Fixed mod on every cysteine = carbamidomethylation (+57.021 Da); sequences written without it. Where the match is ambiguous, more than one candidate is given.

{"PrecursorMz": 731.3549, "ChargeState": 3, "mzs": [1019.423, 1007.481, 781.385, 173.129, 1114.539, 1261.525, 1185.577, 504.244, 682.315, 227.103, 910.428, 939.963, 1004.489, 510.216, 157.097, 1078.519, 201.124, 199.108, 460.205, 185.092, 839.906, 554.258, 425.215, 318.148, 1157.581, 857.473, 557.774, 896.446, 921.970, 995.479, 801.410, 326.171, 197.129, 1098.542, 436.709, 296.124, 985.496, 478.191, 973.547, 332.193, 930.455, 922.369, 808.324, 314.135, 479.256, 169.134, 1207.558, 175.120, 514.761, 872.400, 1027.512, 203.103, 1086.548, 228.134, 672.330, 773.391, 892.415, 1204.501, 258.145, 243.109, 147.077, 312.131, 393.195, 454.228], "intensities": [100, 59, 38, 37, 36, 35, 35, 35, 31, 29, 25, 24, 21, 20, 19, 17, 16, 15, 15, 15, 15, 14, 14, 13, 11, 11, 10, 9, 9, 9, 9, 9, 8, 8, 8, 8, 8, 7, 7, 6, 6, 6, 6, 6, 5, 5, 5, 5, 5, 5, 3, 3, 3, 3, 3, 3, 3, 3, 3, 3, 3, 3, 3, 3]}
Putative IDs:
  SPESLSRDLEAPEVQESYR [99%]
Modifications: none | Formula: C92H146N26O36 | Error: +1.6 ppm | Cleavages seen: 14 of 18 | Species: Mus musculus | Measured neutral mass: 2191.043 Da | Residues the ladder does not order: S1-P2, S6-D8, S17-Y18
Marked peaks: y(1) +R (175.120), y(3) +SY (425.215), y(4) +E (554.258), y(5) +Q (682.315), y(6) +V (781.385), y(7) +E (910.428), y(8) +P (1007.481), y(8)(2+) (504.244), y(9) +A (1078.519), y(10) +E (1207.558), y(14)(2+) (839.906), y(15)(2+) +L (896.446), y(16)(2+) +S (939.963), y(17)(2+) +E (1004.489), b(2) +SP (185.092), b(3) +E (314.135), b(8)(2+) (436.709), b(9) +L (985.496), b(10) +E (1114.539), b(10)(2+) (557.774), b(11) +A (1185.577), y(7)-18 (892.415), y(17)-18(2+) (995.479), b(3)-18 (296.124), a(2) (157.097), a(10) (1086.548), a(11) (1157.581), internal SL-28 (173.129), internal PE-28 (199.108), internal SL (201.124), internal PE (227.103), internal VQ (228.134), internal PEV (326.171), internal PEVQ (454.228)

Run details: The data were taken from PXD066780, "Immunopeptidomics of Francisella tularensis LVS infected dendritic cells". A protease was not used on the sample before the peptides were measured. The spectra were recorded on Q Exactive.